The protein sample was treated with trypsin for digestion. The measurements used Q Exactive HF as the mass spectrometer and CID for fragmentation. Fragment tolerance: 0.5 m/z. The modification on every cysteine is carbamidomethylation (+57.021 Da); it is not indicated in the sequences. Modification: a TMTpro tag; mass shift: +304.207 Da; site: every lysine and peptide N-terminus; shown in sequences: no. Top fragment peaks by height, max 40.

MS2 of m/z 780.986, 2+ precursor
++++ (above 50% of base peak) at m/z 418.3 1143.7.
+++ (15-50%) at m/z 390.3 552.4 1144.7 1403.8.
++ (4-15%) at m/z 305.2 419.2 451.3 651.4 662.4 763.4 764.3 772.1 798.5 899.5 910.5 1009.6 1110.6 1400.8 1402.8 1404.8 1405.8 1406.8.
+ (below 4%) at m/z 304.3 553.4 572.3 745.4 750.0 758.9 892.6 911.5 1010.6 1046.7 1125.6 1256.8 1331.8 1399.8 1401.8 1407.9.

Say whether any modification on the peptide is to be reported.
No, there is none to report.

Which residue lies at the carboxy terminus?
K, lysine.

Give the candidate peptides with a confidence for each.
LPFTFVTK [confident, 99%]

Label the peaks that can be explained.
390.3 a(1), 418.3 b(1), 419.2 b(1) isotope, 451.3 y(1), 552.4 y(2), 553.4 y(2) isotope, 651.4 y(3), 662.4 b(3), 745.4 b(4)-H2O, 763.4 b(4), 764.3 b(4) isotope, 772.1 p-H2O++, 798.5 y(4), 892.6 b(5)-H2O, 899.5 y(5), 910.5 b(5), 911.5 b(5) isotope, 1009.6 b(6), 1010.6 b(6) isotope, 1046.7 y(6), 1110.6 b(7), 1125.6 y(7)-H2O, 1143.7 y(7), 1144.7 y(7) isotope

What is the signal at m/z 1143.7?
Ion: y(7). m/z: 1143.7. Corresponds to the last 7 residues (PFTFVTK), charge 1+.

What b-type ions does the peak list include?
b1, b3, b4, b5, b6 and b7.

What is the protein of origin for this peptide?
Protein lin-54 homolog (LIN54, Q6MZP7), residues 684 to 691.

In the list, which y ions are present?
y1, y2, y3, y4, y5, y6 and y7.